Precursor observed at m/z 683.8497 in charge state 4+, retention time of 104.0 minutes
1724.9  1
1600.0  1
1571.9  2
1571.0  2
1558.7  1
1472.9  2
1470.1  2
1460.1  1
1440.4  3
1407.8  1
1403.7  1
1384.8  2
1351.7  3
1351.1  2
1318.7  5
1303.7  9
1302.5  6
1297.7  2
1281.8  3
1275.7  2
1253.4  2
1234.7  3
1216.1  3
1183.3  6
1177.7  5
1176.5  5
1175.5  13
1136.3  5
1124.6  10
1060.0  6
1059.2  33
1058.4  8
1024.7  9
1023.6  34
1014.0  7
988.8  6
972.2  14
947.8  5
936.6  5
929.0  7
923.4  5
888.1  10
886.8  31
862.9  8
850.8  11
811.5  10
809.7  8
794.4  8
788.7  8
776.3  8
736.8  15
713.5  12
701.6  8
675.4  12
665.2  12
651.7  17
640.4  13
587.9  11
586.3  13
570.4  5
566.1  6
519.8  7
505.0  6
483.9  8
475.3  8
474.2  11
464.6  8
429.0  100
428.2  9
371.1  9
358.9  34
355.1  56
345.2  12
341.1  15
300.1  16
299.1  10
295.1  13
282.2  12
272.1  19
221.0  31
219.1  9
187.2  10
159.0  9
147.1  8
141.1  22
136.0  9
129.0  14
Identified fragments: 129.0 y1-H2O+; 147.1 y1+; 159.0 imm. W; 272.1 a2+; 282.2 b2-H2O+; 300.1 b2+; 371.1 b3+; 474.2 y4+; 586.3 y5-NH3+; 587.9 y10++; 651.7 y11++; 701.6 y12++; 736.8 y13++; 794.4 y14++; 850.8 y15++; 862.9 b24+++; 886.8 y16++; 1014.0 y19-H2O++; 1124.6 y21++; 1472.9 y13+; 1558.7 b15+
Sequences that fit:
  LWADMACGIALDAVKTVELEENGRK [99%]
PTMs: none
Precursor mass error: +0.9 ppm
Intensity explained: 26%
Bond coverage: 12 of 24
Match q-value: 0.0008
Stretches of unproven order: L1-W2, M5-I9, T16-E21, N22-R24

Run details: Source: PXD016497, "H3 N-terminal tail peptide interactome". Organism(s): Xenopus laevis. Sample conditions: material: egg extract; extract: biotinylated H3.3 N-terminal tail peptide pull-down, streptavidin beads. Protein digestion was performed with trypsin. Peptides were fragmented with HCD and the spectra were recorded on Orbitrap Fusion. Fragments were measured at unit resolution, so match them within 0.5 m/z.